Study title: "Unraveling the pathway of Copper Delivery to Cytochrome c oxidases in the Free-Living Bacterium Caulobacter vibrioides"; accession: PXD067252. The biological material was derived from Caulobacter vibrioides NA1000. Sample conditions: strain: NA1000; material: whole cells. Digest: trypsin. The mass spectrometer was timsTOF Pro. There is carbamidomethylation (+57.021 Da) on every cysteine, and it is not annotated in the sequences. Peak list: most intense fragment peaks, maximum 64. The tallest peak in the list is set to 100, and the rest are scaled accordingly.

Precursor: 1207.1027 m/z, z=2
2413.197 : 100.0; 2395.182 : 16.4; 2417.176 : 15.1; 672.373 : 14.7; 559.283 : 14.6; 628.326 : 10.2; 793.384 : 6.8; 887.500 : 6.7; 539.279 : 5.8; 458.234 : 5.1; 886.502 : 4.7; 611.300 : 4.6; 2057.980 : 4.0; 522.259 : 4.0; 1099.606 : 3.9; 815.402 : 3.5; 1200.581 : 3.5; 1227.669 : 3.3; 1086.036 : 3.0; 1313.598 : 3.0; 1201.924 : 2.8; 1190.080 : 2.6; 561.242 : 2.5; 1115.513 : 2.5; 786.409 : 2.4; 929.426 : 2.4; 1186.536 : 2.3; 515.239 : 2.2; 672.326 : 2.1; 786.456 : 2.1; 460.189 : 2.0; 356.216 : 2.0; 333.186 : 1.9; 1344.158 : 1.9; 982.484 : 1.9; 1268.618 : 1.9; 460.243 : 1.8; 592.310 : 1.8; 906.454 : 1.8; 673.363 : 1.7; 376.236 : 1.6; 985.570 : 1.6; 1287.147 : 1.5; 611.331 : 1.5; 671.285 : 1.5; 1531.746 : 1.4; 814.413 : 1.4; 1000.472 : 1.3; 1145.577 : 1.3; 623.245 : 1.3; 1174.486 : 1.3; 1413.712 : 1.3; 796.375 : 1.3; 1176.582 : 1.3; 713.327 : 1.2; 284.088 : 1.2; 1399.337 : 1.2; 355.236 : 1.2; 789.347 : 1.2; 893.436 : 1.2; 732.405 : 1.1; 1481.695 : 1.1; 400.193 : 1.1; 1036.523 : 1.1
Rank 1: ELISNAWDADAQNVTILTDAPR (0.99)
Modified residues: none
Elemental formula: C104H165N29O37
Precursor mass error: -0.5 ppm
Share of listed intensity explained: 63%
Bond coverage: 14 of 21
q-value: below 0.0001
From protein: HATPase superfamily protein (CCNA_01083, A0A0H3C7A1)
Location: 60-81
Order not fixed by the main ion series: E1-L2, S4-A6, T15-I16, D19-R22
Identified fragments:
356.22 b3
458.23 y4
539.28 b5-H2O
559.28 y5
611.30 b6-NH3
628.33 b6
672.37 y6
786.41 a7
814.41 b7
886.50 y8
893.44 y16(2+)
929.43 b8
985.57 y9
1000.47 b9
1086.04 y20(2+)
1099.61 y10
1115.51 b10
1186.54 b11
1227.67 y11
1413.71 y13
2057.98 y19
2413.20 p